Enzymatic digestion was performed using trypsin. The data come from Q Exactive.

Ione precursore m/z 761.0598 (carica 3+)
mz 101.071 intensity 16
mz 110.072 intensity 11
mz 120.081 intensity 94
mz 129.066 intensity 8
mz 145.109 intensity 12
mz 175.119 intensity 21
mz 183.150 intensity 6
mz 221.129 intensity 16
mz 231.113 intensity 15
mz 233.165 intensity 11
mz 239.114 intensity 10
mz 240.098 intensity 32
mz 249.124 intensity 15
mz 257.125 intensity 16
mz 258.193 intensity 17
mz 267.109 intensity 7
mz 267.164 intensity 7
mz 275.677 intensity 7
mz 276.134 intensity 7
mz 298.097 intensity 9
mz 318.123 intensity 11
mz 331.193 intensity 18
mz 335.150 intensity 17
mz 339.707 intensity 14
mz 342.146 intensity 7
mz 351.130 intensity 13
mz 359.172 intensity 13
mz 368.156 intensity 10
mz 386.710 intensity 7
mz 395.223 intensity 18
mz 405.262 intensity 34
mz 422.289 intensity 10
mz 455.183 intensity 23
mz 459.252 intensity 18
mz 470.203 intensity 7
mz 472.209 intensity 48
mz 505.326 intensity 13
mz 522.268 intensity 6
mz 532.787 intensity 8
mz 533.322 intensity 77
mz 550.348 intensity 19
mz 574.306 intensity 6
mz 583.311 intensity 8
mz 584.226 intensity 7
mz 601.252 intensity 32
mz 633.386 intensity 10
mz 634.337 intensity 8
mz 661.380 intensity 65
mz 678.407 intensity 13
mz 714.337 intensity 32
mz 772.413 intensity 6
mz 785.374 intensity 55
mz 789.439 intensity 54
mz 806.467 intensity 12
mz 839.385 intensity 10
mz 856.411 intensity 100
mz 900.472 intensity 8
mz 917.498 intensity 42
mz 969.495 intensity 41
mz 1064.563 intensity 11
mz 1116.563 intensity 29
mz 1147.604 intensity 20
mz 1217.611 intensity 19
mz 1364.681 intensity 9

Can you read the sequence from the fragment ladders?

The 3+ precursor ion, m/z 761.0598, has neutral mass 2280.158 Da.

Beginning at water plus a proton (19.018), read the y ions from the C-terminus:
y1 175.119: +156.101 = R
y2 335.150: +160.031 = C(+57.02)
y3 472.209: +137.059 = H
y4 601.252: +129.043 = E
y5 714.337: +113.085 = L/I
y6 785.374: +71.037 = A
y7 856.411: +71.037 = A
y8 969.495: +113.084 = L/I
y9 1116.563: +147.068 = F
y10 1217.611: +101.048 = T
y11 1364.681: +147.070 = F
Spacing between the final y ion and MH+: 916.48 = a gap that this step does not resolve

b-ion ladder, read starting at the N-terminus, from a single proton (1.007):
b1 258.193: +257.186 = L/I with the terminal +144.10
b2 405.262: +147.069 = F
b3 533.322: +128.060 = Q
b4 661.380: +128.058 = Q
b5 789.439: +128.059 = Q
b6 917.498: +128.059 = Q
b7 1064.563: +147.065 = F

Record: peptide [+144.1021]-LFQQQQFTFIAALEHC[+57.0215]R, matched; mass 2280.160 Da, calculated. Caveat: nothing in these steps tells L from I.

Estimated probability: 0.99
Ion assignments:
175.119,y1
335.150,y2
472.209,y3
601.252,y4
714.337,y5
785.374,y6
856.411,y7
969.495,y8
1116.563,y9
1217.611,y10
1364.681,y11
258.193,b1
405.262,b2
533.322,b3
661.380,b4
789.439,b5
917.498,b6
1064.563,b7
318.123,y2-NH3
455.183,y3-NH3
584.226,y4-NH3
839.385,y7-NH3
772.413,b5-NH3
900.472,b6-NH3
1147.604,b8-H2O
505.326,a3
633.386,a4
221.129,FT-CO internal
231.113,FT-H2O internal
239.114,EH-CO internal
249.124,FT internal
257.125,QQ internal
267.109,EH internal
276.134,FQ internal
298.097,HC[+57.0215] internal
101.071,imm. Q
110.072,imm. H
120.081,imm. F
145.109,intact tag